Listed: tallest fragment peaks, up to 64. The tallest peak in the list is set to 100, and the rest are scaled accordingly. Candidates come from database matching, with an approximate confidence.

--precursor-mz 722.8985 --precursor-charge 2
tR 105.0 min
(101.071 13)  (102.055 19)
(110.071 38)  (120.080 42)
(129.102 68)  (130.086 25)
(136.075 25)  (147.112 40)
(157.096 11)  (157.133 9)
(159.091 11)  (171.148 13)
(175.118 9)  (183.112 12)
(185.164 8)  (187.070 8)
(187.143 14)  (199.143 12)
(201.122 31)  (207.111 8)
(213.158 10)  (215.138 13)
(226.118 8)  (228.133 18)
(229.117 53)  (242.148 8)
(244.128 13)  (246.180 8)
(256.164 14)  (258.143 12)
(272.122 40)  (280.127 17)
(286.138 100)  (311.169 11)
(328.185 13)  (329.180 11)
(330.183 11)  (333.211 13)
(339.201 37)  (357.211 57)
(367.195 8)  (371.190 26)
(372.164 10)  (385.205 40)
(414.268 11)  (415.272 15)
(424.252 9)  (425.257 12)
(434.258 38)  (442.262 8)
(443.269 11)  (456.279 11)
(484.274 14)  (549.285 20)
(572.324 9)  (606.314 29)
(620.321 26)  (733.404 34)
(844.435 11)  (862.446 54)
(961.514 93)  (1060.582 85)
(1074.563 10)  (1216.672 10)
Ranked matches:
* LDGVVVELADTSVK - 0.99
Mods: none
Chemical formula: C63H109N15O23
Calculated monoisotopic mass: 1443.7821 Da
Matched intensity: 68%
Bonds covered: 12 of 13
Neutral mass: 1443.782 Da
Order not shown by the fragments: L1-D2
Labelled peaks: 102.055 -> E immonium | 129.102 -> y1-H2O | 130.086 -> y1-NH3 | 147.112 -> y1 | 157.096 -> int(GV) | 171.148 -> int(VV-CO) | 187.070 -> int(AD) | 199.143 -> int(VV) | 201.122 -> a2 | 229.117 -> b2 | 246.180 -> y2 | 256.164 -> int(GVV) | 258.143 -> a3 | 272.122 -> int(DGV) | 286.138 -> b3 | 328.185 -> int(VVE) | 333.211 -> y3 | 357.211 -> a4 | 367.195 -> b4-H2O | 371.190 -> int(DGVV) | 385.205 -> b4 | 434.258 -> y4 | 456.279 -> a5 | 484.274 -> b5 | 549.285 -> y5 | 620.321 -> y6 | 733.404 -> y7 | 844.435 -> y8-H2O | 862.446 -> y8 | 961.514 -> y9 | 1060.582 -> y10 | 1216.672 -> y12

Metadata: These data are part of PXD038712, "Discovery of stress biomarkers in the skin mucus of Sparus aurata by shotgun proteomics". Sampled organism(s): Sparus aurata. Conditions of this sample: material: skin mucus; treatment: hypoxia. The protein sample was treated with trypsin for digestion. The spectra were recorded on Q Exactive.